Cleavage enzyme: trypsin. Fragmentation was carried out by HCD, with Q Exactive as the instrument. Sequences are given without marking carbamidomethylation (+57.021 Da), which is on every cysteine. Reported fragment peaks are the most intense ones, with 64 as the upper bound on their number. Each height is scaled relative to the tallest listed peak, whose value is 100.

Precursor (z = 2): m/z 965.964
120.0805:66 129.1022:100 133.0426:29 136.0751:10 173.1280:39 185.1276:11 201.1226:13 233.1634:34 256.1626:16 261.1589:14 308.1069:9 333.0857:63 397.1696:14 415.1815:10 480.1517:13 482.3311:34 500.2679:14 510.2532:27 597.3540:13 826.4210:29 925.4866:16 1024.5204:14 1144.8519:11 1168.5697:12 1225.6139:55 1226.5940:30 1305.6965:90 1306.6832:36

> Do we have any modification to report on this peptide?
Yes. Modification list: a heavy SILAC label on R17.

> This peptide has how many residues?
17 residues long.

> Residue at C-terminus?
R = arginine.

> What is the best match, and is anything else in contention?
  IFCGDLGNEVNDDILAR(+10.01) (99%)

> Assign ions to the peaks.
185.1276 y1 +R(+10.01)
256.1626 y2 +A
482.3311 y4 +IL
597.3540 y5 +D
826.4210 y7 +ND
925.4866 y8 +V
1168.5697 y10 +NE
1225.6139 y11 +G
261.1589 b2 +IF
233.1634 a2
333.0857 CGD internal
480.1517 FCGD internal
120.0805 imm(F)
133.0426 imm(C(cam))

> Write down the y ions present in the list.
y1, y2, y4, y5, y7, y8, y10 and y11.

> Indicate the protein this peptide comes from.
RNA-binding protein 42 (RBM42, Q9BTD8), residues 383 to 399.

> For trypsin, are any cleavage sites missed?
Zero missed sites.

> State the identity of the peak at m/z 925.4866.
m/z 925.4866 = y8; the last 8 residues (VNDDILAR), charge 1+.